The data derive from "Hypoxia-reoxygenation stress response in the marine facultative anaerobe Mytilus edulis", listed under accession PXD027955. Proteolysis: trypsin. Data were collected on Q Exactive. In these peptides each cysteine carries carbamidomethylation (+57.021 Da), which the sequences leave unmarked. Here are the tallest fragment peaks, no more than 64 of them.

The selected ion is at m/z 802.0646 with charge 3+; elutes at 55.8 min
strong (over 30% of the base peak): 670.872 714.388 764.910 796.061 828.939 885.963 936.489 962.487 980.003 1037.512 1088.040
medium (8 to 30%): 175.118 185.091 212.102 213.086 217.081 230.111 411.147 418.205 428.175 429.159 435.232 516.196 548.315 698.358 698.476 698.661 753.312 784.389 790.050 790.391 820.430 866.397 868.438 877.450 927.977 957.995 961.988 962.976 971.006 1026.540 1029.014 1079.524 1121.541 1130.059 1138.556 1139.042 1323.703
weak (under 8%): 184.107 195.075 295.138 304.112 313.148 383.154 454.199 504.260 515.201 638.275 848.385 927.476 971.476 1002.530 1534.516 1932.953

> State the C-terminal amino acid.
R = arginine.

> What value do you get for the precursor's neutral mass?
2403.172 Da. Working: subtract the proton mass 1.00728 from the m/z, then multiply by 3.

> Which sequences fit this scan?
QTTDSTNQTSPTVRPQNLPYR
Confidence: 99%

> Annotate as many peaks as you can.
796.061  precursor-H2O+++
764.910  y13++
980.003  y17++
714.388  y12++
885.963  y15++
828.939  y14++
1088.040  y19++
670.872  y11++
936.489  y16++
1037.512  y18++
428.175  b4-H2O
820.430  y14-NH3++
1138.556  y20++
212.102  b2-H2O
877.450  y15-NH3++
175.118  y1
418.205  y3-NH3
185.091  int. SP
1323.703  y11-NH3
927.977  y16-NH3++
217.081  int. TD
429.159  b4-NH3
516.196  b5-NH3
435.232  y3
1079.524  y19-NH3++
971.006  y17-H2O++
1026.540  y8-NH3
230.111  b2
1130.059  y20-NH3++
548.315  y4
213.086  b2-NH3
927.476  y16-H2O++
313.148  b3-H2O
304.112  int. TDS
971.476  y17-NH3++
515.201  b5-H2O

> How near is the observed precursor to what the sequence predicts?
From the calculated m/z, 802.0666, an error of -2.4 ppm follows.

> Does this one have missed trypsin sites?
There are none.